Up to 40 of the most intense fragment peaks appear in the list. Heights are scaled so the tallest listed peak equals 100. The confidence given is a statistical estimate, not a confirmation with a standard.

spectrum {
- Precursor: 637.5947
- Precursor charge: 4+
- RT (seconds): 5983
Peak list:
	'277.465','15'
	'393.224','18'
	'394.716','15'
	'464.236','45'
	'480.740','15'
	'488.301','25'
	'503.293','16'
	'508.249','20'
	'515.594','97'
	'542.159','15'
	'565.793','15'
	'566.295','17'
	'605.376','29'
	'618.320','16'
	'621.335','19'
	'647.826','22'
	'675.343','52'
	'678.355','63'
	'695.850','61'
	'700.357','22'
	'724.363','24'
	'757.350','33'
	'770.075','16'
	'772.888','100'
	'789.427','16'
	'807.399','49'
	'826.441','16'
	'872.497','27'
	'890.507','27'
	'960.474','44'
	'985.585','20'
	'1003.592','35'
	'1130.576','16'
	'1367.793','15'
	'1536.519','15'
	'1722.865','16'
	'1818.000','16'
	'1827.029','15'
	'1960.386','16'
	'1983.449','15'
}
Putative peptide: AGILLHPTSLPGPYGIGDIGDEAKR
Reliability: high, 90%
Modifications: none; Calculated mass: 2546.3493 Da; Mass error: +0.2 ppm; Intensity explained: 60%; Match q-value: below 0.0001; Stretches of unproven order: A1-H6, P7-S9, P13-Y14, G15-I16, G17-D18, E22-R25
Fragment matches:
mz,ion
394.716,y(7)²⁺
464.236,y(13)³⁺
480.740,y(9)²⁺
503.293,y(4)
515.594,y(15)³⁺
565.793,y(11)²⁺
566.295,y(11)²⁺ 13C
605.376,b(6)
618.320,y(5)
675.343,y(6)
695.850,y(13)²⁺
724.363,y(14)²⁺
772.888,y(15)²⁺
872.497,b(9)-H2O
890.507,b(9)
960.474,y(9)
985.585,b(10)-H2O
1003.592,b(10)
1130.576,y(11)

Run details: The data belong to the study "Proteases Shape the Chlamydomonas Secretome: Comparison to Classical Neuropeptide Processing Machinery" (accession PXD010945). Sample organism: Chlamydomonas reinhardtii. The sample: material: soluble secretome of mating gametes; extract: SDS-PAGE gel slice, tryptic digest. The proteins were cleaved with trypsin. Acquired on Orbitrap Fusion.